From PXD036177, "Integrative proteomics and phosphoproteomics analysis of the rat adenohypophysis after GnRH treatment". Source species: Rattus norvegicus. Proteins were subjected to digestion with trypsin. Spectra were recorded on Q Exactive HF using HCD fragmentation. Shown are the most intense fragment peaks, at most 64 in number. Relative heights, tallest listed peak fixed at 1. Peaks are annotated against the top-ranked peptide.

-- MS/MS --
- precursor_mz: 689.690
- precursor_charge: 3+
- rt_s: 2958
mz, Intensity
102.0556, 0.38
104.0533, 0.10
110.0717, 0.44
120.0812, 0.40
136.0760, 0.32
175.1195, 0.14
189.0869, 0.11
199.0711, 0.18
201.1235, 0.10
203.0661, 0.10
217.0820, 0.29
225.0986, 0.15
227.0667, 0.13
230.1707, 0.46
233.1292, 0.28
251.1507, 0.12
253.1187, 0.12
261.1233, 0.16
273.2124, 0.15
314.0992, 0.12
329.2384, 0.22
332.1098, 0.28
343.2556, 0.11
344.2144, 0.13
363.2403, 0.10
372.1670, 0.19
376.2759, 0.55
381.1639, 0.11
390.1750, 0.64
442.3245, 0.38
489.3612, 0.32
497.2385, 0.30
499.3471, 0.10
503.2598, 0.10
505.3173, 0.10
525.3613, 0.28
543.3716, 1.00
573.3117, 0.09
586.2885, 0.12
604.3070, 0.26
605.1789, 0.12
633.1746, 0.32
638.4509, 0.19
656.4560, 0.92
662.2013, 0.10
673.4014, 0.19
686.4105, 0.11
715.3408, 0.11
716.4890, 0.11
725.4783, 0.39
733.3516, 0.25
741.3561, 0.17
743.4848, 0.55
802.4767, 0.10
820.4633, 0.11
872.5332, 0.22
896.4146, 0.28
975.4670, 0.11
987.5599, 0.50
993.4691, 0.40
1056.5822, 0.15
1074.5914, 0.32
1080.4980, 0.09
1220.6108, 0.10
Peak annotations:
* 253.1187 = y2 +SF
* 390.1750 = y3 +H
* 503.2598 = y4 +L
* 604.3070 = y5 +T
* 733.3516 = y6 +E
* 896.4146 = y7 +Y
* 993.4691 = y8 +P
* 497.2385 = y8++
* 1080.4980 = y9 +S
* 329.2384 = b1 +[+229.1629]-V
* 442.3245 = b2 +L
* 543.3716 = b3 +T
* 656.4560 = b4 +L
* 743.4848 = b5 +S
* 872.5332 = b6 +E
* 987.5599 = b7 +D
* 1074.5914 = b8 +S
* 372.1670 = y3-H2O
* 715.3408 = y6-H2O
* 975.4670 = y8-H2O
* 525.3613 = b3-H2O
* 638.4509 = b4-H2O
* 725.4783 = b5-H2O
* 1056.5822 = b8-H2O
* 189.0869 = SE-CO internal
* 199.0711 = SE-H2O internal
* 201.1235 = LS internal
* 203.0661 = DS internal
* 217.0820 = SE internal
* 225.0986 = HS internal
* 233.1292 = PY-CO internal
* 251.1507 = LH internal
* 261.1233 = PY internal
* 314.0992 = SED-H2O internal
* 332.1098 = SED internal
* 741.3561 = PYETLH internal
* 102.0556 = Imm-E
* 110.0717 = Imm-H
* 120.0812 = Imm-F
* 136.0760 = Imm-Y
* 230.1707 = tag ion
What it could be: {"[+229.1629]-VLTLSEDSPYETLHSF": "confident, 99%"}
Chemical formula: C91[13C]4H144N19[15N]O31; Share of listed intensity explained: 77%; Backbone bonds with an ion: 14 of 15; Neutral mass: 2066.048 Da; Stretches of unproven order: S15-F16